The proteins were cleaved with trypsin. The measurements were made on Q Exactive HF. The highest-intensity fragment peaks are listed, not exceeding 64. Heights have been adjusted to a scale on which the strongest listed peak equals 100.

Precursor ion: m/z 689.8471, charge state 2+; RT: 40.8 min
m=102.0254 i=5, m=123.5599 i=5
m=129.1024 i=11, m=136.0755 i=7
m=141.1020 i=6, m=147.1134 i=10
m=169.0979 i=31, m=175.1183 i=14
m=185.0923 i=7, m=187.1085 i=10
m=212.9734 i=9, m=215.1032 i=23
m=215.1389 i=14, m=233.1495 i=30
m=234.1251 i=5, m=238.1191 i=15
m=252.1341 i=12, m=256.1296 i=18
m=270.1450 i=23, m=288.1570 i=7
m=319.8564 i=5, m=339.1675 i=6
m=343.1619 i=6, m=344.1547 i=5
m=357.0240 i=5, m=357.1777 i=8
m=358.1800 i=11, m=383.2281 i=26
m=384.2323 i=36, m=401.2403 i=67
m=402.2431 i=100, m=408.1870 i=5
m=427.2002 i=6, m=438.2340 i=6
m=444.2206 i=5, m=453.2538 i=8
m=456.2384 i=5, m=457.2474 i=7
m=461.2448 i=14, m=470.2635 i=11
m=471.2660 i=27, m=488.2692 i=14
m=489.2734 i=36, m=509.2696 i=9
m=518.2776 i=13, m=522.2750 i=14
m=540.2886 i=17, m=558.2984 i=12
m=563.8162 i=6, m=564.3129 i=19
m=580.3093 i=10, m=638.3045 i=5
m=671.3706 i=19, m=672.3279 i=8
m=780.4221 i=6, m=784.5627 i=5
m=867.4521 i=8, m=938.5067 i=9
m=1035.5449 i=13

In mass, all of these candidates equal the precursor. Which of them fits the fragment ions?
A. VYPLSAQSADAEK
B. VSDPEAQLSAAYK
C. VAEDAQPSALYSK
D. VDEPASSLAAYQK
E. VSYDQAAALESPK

Answer: D
Counting the matched b and y ions gives 1 for A, 3 for B, 1 for C, 10 for D and 2 for E.

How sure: near certain, 99%
Annotation: 147.1134: y1; 438.2340: y3; 509.2696: y4; 580.3093: y5; 780.4221: y7; 867.4521: y8; 938.5067: y9; 1035.5449: y10; 518.2776: y10++; 215.1032: b2; 129.1024: y1-H2O; 461.2448: y9-NH3++; 187.1085: a2; 136.0755: imm Y